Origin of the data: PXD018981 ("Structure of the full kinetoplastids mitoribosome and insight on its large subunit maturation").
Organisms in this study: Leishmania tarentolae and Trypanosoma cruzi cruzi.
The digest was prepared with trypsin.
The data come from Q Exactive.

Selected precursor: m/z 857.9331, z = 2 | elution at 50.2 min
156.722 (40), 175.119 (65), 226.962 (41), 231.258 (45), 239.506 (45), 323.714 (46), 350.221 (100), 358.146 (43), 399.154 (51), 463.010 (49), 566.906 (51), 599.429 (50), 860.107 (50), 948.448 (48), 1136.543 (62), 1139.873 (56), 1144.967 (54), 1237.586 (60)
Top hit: IVHQTSTGASNEALMR
Match probability: 0.90
Modifications: none
Elemental formula: C70H119N23O25S
Mass error: +2.8 ppm
Matched intensity: 35%
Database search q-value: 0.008
Protein: Uncharacterized protein (LtaPh_0200400, A0A640K8F8)
Organism: Leishmania tarentolae
Fragment matches:
175.12 y1 +R
948.45 y9
1136.54 y11 +ST
1237.59 y12 +T
350.22 b3 +IVH